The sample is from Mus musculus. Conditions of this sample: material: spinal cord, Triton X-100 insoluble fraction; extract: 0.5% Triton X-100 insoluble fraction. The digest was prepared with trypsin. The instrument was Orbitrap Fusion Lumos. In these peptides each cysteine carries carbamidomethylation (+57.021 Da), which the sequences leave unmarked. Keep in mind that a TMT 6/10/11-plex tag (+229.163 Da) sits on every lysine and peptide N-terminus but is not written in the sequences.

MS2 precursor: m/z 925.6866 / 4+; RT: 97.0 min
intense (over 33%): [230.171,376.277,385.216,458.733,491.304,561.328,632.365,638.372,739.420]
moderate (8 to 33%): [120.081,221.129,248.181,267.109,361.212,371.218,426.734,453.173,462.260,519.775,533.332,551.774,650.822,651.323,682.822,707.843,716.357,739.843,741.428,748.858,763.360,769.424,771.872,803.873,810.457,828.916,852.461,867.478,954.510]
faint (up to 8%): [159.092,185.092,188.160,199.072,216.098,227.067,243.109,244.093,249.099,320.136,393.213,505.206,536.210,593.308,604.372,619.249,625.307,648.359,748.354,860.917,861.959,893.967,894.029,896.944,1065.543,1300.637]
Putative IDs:
1. MTVAHM(+15.99)WFDNQIHEADTTEDQSGATFDK	0.99
Formula: C154[13C]8H241N39[15N]2O54S2 | Calculated mass: 3698.7023 Da | Matched intensity: 77% | Backbone bonds with an ion: 18 of 27 | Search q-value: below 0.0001 | Protein: Sodium/potassium-transporting ATPase subunit alpha-2 (Atp1a2, Q6PIE5)
Fragment ions: [(120.08, "immonium F"), (159.09, "immonium W"), (216.10, "int. QS"), (230.17, "cleaved tag"), (243.11, "int. NQ"), (244.09, "int. DQ"), (249.10, "int. HE-H2O"), (267.11, "int. HE"), (361.21, "b1"), (376.28, "y1"), (385.22, "b5++"), (453.17, "int. HEAD"), (458.73, "b6++"), (462.26, "b2"), (491.30, "y2"), (505.21, "int. FDNQ"), (533.33, "a3"), (551.77, "b7++"), (561.33, "b3"), (604.37, "a4"), (625.31, "b8++"), (632.37, "b4"), (638.37, "y3"), (682.82, "b9++"), (739.42, "y4"), (739.84, "b10++"), (741.43, "a5"), (769.42, "b5"), (803.87, "b11++"), (810.46, "y5"), (852.46, "b6-CH4SO"), (867.48, "y6"), (954.51, "y7"), (1065.54, "y8-NH3"), (1300.64, "b9-CH4SO")]